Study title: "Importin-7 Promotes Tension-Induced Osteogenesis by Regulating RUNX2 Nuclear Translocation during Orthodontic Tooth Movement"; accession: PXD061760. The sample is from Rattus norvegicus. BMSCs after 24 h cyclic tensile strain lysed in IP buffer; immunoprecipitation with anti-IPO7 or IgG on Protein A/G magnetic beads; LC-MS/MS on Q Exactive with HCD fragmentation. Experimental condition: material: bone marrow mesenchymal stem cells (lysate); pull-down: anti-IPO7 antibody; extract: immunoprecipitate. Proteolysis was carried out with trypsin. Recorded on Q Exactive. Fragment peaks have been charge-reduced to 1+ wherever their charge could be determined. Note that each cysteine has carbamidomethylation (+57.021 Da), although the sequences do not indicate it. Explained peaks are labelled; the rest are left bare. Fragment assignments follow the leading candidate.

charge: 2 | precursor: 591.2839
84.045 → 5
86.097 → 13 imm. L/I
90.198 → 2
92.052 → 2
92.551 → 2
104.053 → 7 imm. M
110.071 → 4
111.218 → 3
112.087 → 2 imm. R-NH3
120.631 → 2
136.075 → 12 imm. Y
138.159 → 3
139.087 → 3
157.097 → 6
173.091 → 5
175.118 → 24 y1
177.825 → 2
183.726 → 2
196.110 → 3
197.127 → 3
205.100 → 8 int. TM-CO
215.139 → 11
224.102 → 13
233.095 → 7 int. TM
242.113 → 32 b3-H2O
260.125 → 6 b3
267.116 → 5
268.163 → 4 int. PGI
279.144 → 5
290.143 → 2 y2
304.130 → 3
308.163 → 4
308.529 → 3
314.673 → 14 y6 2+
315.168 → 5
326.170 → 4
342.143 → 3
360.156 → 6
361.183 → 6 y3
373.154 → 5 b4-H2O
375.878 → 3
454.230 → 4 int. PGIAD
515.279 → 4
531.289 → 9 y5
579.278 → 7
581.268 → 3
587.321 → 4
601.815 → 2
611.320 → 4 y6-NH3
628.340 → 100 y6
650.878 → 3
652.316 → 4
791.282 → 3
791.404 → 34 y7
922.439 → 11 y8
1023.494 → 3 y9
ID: GTTMYPGIADR
Estimated confidence: 0.99
Modifications: none; Molecular formula: C50H80N14O17S; Theoretical neutral mass: 1180.5547 Da; Mass error: -1.2 ppm; Intensity explained: 69%; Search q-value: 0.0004; Peptide ends: one end was not made by the enzyme; Stretches of unproven order: G1-T2, G7-I8